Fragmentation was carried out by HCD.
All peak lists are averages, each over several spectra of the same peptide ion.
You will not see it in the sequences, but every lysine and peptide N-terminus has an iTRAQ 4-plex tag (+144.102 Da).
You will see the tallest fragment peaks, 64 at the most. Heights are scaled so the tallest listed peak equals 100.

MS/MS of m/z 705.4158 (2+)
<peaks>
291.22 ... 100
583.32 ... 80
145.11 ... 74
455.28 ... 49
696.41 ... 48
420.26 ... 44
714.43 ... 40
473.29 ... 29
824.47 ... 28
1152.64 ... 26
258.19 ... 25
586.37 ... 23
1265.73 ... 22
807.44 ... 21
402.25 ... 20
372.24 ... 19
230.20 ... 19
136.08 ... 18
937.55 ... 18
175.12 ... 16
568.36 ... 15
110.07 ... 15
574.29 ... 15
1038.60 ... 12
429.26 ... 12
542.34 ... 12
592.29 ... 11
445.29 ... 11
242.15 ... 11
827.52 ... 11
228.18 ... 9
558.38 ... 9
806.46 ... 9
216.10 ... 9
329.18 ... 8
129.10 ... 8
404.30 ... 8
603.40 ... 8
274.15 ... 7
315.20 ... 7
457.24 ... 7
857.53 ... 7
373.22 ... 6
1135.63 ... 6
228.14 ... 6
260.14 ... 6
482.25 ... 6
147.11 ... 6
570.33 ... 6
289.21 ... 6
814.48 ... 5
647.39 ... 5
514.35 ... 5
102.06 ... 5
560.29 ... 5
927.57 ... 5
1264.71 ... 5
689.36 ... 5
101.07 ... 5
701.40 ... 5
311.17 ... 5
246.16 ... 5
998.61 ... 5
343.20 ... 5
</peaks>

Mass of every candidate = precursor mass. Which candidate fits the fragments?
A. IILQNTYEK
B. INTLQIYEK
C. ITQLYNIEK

B = INTLQIYEK. Matched ions (b and y): 6 for A, 14 for B and 5 for C.

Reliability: confident, 99%
Ion assignments: 101.07: Imm-Q, 102.06: Imm-E, 136.08: Imm-Y, 145.11: intact tag, 216.10: NT internal, 230.20: a1, 242.15: LQ internal, 258.19: b1, 291.22: y1, 311.17: NTL-H2O internal, 329.18: NTL internal, 343.20: TLQ internal, 372.24: b2, 402.25: y2-H2O, 420.26: y2, 445.29: a3, 455.28: b3-H2O, 457.24: NTLQ internal, 473.29: b3, 558.38: a4, 568.36: b4-H2O, 583.32: y3, 586.37: b4, 696.41: y4, 714.43: b5, 806.46: y5-H2O, 807.44: y5-NH3, 824.47: y5, 827.52: b6, 937.55: y6, 1038.60: y7, 1152.64: y8